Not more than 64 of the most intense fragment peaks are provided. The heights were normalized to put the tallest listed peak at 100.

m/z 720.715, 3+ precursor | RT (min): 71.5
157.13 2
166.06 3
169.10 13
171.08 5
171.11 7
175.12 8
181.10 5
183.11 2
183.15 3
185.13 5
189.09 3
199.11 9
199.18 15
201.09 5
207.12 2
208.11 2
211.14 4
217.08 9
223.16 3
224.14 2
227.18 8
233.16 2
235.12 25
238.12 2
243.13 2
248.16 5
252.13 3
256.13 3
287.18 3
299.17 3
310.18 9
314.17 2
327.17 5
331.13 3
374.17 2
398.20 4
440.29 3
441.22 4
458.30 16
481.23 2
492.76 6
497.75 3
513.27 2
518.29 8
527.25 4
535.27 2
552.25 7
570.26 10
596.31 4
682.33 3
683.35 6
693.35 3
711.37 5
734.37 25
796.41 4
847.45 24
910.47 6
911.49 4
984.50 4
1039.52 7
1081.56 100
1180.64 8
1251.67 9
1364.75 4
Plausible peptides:
#1 APTPTGAAELAVPHISEITER [0.99]
PTMs: none
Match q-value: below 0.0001
From protein: Exodeoxyribonuclease 7 large subunit (xseA, A0A0B6AJ02)
Residues: 251-271
Protein's organism: Priestia megaterium
Observed mass: 2159.123 Da
Annotation:
mz,ion
175.12,y1
518.29,y4
734.37,y6
847.45,y7
984.50,y8
492.76,y8²⁺
1081.56,y9
1180.64,y10
1251.67,y11
1364.75,y12
169.10,b2
596.31,b7
252.13,b3-H2O
157.13,LA-CO internal
171.11,AV internal
181.10,PT-H2O internal
185.13,LA internal
189.09,SE-CO internal
199.11,PT internal
201.09,AE internal
207.12,PH-CO internal
217.08,SE internal
235.12,PH internal
238.12,PTG-H2O internal
243.13,EL internal
256.13,PTG internal
314.17,AEL internal
327.17,PTGA internal
398.20,PTGAA internal
527.25,PTGAAE internal

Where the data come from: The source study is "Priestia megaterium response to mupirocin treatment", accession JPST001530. Taxon: Priestia megaterium NBRC 15308 = ATCC 14581. Proteins were proteolysed with trypsin. Data were collected on Q Exactive.